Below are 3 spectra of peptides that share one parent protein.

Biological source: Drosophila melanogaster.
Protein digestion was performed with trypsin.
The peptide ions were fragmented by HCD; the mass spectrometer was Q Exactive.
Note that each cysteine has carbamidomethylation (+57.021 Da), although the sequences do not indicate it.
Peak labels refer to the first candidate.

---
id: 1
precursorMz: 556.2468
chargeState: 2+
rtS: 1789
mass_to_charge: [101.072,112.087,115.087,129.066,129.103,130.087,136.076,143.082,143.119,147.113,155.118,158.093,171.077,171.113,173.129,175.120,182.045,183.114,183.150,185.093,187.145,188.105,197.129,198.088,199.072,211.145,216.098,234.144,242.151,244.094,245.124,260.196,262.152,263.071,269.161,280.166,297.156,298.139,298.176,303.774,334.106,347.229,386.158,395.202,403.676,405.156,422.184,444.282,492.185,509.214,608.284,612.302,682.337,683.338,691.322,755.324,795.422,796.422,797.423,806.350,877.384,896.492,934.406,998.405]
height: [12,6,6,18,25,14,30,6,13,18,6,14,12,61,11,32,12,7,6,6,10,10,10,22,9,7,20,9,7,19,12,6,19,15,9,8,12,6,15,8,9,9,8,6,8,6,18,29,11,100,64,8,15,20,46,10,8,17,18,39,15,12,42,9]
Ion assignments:
ion	m/z
immonium R-NH3	112.09
a2	143.12
y1-NH3	158.09
b2	171.11
y1	175.12
b3	242.15
int GAD	244.09
y2-NH3	245.12
y2	262.15
int ADM(ox)	334.11
y3-NH3	405.16
y3	422.18
y4-NH3	492.19
y4	509.21
y5	608.28
y6-CH4SO	691.32
y6	755.32
y7-CH4SO	806.35
y8-CH4SO	877.38
y9-CH4SO	934.41
y9	998.41
Best candidate: LGADM(ox)VSCSR
Estimated confidence: very high

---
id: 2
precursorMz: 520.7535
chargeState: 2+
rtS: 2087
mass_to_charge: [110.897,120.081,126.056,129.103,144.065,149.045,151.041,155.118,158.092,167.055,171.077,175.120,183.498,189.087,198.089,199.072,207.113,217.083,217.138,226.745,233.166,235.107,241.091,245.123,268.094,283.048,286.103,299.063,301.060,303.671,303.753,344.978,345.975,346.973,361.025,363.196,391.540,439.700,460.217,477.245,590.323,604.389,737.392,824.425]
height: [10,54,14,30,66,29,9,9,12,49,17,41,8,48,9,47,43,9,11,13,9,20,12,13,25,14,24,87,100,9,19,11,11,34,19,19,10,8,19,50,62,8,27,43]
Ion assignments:
ion	m/z
immonium F	120.08
y1-NH3	158.09
y1	175.12
a2	189.09
b2-H2O	199.07
b2	217.08
y2-NH3	245.12
b3-H2O	286.10
y3	363.20
y4-NH3	460.22
y4	477.25
y5	590.32
y6	737.39
y7	824.43
Best candidate: DTSFLNTSR
Estimated confidence: very high

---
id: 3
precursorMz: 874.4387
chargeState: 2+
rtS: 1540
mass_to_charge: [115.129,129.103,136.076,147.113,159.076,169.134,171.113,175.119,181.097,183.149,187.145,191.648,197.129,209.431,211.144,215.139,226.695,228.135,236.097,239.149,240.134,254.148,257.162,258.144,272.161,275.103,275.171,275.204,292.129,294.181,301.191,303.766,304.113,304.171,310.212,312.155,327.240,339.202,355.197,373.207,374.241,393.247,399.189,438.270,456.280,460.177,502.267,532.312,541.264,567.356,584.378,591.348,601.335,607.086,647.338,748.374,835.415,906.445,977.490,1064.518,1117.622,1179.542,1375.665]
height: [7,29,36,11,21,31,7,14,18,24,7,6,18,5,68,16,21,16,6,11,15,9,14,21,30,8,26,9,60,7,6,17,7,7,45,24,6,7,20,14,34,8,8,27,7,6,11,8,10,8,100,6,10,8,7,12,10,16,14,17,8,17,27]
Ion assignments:
ion	m/z
y1-H2O	129.10
y1	147.11
b2	159.08
b3-H2O	254.15
b3	272.16
y2	275.20
int STD	304.11
int PVD	312.16
b4-H2O	355.20
b4	373.21
int PVDS	399.19
y4	532.31
int PVDSAA	541.26
y5	647.34
y6	748.37
y7	835.42
y8	906.45
y9	977.49
y10	1064.52
y11	1179.54
y13	1375.67
Best candidate: TGLTPVDSAASTDEQKK
Estimated confidence: very high

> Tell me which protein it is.
GH11341p (Rpn5, Q9V3Z4).

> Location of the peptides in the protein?
LGADMVSCSR (56-65), DTSFLNTSR (236-244), TGLTPVDSAASTDEQKK (257-273).

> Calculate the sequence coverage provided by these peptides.
Sequence coverage: 36/502 residues, 7%.